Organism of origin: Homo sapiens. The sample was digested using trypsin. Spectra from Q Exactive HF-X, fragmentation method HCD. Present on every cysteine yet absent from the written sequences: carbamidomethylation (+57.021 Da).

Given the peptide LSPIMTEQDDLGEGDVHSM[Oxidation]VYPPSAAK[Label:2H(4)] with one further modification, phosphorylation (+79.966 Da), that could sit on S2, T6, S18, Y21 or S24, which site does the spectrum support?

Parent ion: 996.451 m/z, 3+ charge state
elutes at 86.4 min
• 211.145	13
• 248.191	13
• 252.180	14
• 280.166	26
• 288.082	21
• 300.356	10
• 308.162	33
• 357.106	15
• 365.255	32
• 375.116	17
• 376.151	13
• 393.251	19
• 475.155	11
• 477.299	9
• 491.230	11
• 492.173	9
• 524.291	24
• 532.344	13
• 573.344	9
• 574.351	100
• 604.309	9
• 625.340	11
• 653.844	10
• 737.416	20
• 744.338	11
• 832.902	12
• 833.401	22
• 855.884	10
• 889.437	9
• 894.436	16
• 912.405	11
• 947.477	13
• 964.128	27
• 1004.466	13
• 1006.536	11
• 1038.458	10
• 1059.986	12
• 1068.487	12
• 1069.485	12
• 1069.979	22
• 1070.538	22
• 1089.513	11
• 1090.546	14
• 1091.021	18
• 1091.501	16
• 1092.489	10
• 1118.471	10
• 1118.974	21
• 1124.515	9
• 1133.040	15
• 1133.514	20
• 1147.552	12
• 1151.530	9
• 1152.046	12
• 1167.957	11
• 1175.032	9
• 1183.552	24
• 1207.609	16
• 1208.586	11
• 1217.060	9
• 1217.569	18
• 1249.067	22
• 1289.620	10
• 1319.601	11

LS[Phospho]PIMTEQDDLGEGDVHSM[Oxidation]VYPPSAAK[Label:2H(4)], modified at S2. The ion evidence from b4 at 491.230, y22^2 at 1183.552 and y23^2 at 1249.067 matches a modified S2 and not a modification on T6. The evidence from y22^2 at 1183.552, y11 at 1207.609 and y23^2 at 1249.067 fits S2 and not S18. Supporting ion data: y7 at 737.416, y22^2 at 1183.552 and y23^2 at 1249.067. Fit: S2, not Y21.

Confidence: almost certain
Annotation:
280.166 → b3-H3PO4
393.251 → b4-H3PO4
477.299 → y5
491.230 → b4
524.291 → b5-H3PO4
574.351 → y6
604.309 → y11^2
625.340 → b6-H3PO4
653.844 → y12^2
737.416 → y7
832.902 → y16^2
833.401 → y16^2 M+1
889.437 → y17^2
1004.466 → y19^2
1059.986 → y20-NH3^2
1068.487 → y20^2
1124.515 → y21-NH3^2
1175.032 → y22-NH3^2
1183.552 → y22^2
1207.609 → y11
1217.060 → y23-CH4SO^2
1217.569 → y23-CH4SO^2 M+1
1249.067 → y23^2